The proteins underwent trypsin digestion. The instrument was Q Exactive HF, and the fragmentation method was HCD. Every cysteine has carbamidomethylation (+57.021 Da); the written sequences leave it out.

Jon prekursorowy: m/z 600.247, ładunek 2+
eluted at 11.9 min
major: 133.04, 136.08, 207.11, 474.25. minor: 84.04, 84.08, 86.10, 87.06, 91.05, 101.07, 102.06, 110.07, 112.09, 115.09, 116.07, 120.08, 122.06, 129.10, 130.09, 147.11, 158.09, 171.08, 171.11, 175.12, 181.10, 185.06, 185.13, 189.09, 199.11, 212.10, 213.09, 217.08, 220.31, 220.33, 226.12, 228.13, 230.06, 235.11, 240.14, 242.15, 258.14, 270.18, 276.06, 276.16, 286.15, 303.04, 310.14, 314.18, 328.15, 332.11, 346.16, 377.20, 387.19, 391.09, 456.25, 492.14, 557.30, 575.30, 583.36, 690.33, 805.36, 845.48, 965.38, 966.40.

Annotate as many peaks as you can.
- imm(E-18), 84.04
- imm(K-17), 84.08
- imm(E), 102.06
- y1-18, 129.10
- y1-17, 130.09
- imm(C(cam)), 133.04
- imm(Y), 136.08
- y1, 147.11
- internal-TP-28, 171.11
- internal-TP-18, 181.10
- internal-DT-28, 189.09
- internal-TP, 199.11
- a2, 207.11
- internal-DT, 217.08
- b2, 235.11
- y2-18, 258.14
- internal-CD, 276.06
- y2, 276.16
- internal-PTE-18, 310.14
- internal-PTE, 328.15
- internal-DDT, 332.11
- y3, 377.20
- internal-CDD, 391.09
- y4-18, 456.25
- y4, 474.25
- internal-CDDT, 492.14
- y5-18, 557.30
- y5, 575.30
- y6, 690.33
- y7, 805.36
- y8, 965.38

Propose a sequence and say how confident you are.
AYCDDTPTEK - confident, 99%

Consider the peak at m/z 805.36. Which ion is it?
The annotation at m/z 805.36 is y7, which stands for the last 7 residues (DDTPTEK), charge 1+.

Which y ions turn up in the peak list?
y1, y2, y3, y4, y5, y6, y7 and y8.